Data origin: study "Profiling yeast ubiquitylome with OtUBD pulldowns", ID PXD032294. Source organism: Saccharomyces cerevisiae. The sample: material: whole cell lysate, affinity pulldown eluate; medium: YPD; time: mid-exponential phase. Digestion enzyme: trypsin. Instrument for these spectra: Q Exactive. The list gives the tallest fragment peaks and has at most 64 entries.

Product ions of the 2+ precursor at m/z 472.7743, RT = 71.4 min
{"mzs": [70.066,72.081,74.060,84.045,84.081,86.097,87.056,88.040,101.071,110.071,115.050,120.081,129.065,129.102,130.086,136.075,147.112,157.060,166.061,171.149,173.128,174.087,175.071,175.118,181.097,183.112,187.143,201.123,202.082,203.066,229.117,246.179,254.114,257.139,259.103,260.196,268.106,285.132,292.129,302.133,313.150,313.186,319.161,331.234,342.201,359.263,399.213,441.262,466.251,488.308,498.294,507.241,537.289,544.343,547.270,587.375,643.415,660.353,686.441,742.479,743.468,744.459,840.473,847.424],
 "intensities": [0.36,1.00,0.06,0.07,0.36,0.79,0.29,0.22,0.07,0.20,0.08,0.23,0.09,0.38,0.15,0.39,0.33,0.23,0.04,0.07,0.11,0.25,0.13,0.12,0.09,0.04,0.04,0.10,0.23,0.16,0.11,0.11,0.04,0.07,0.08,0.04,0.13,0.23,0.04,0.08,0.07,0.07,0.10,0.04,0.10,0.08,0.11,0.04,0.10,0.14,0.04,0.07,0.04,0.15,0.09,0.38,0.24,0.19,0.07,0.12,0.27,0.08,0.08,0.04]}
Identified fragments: 72.081 imm V, 86.097 imm L/I, 587.375 y5, 129.102 y1-H2O, 84.081 imm K-NH3, 147.112 y1, 87.056 a1, 743.468 y7, 174.087 a2, 202.082 b2, 130.086 y1-NH3, 488.308 y4, 229.117 VE internal, 246.179 y2, 342.201 VEL internal, 201.123 VE-CO internal, 259.103 b3, 359.263 y3, 84.045 imm E-H2O, 686.441 y6
Peptide call: NSGVVELVK
Assignment confidence: 99%
Elemental formula: C41H73N11O14 | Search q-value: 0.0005